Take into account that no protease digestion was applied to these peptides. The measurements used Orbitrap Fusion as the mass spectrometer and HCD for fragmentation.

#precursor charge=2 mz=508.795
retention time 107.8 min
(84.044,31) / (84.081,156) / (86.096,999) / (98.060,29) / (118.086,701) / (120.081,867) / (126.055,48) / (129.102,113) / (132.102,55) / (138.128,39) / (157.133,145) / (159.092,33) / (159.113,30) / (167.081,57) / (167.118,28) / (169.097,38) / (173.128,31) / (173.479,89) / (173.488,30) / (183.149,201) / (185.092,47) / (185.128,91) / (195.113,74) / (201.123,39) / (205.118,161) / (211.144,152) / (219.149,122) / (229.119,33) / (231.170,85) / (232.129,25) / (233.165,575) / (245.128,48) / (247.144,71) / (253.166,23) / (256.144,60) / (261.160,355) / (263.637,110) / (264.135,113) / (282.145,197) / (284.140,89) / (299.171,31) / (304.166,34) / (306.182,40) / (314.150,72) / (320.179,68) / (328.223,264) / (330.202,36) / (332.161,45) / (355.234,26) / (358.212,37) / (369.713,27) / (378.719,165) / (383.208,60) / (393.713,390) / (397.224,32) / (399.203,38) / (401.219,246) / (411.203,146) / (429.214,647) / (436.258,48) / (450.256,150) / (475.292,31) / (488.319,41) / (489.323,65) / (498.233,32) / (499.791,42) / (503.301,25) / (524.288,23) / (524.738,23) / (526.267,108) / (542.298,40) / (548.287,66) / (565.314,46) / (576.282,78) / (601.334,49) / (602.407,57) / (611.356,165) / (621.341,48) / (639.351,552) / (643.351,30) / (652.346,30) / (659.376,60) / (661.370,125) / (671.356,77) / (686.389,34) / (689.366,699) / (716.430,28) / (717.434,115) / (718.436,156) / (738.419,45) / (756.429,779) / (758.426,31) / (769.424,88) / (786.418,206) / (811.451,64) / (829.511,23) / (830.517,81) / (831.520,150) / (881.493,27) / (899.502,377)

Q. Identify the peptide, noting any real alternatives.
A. FLPPSFPIV
Match confidence: almost certain, 99%

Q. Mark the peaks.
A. 86.10 Imm-L/I | 120.08 Imm-F | 756.43 y7 | 118.09 y1 | 689.37 b6 | 429.21 int. PPSF | 233.17 a2 | 639.35 int. PPSFPI | 899.50 b8 | 261.16 b2 | 328.22 y3 | 786.42 b7 | 183.15 int. LP-28 | 282.15 int. PPS | 211.14 int. LP | 661.37 a6 | 264.14 int. PPS-18 | 526.27 int. PPSFP | 231.17 y2 | 671.36 b6-18 | 195.11 int. PP | 314.15 int. PSF-18 | 659.38 y6 | 167.08 int. PS-18 | 245.13 int. FP | 185.09 int. PS | 332.16 int. PSF | 738.42 y7-18 | 499.79 prec-18^2 | 542.30 b5 | 358.21 b3 | 475.29 y4 | 758.43 a7 | 167.12 int. PP-28 | 881.49 b8-18 | 524.29 b5-18

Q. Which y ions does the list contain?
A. y1, y2, y3, y4, y6 and y7.

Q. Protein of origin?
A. Aminopeptidase RNPEPL1 (RNPEPL1, Q9HAU8), residues 318 to 326.

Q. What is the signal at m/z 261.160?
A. The ion at m/z 261.160 is b2, corresponding to the first 2 residues (FL), charge 1+.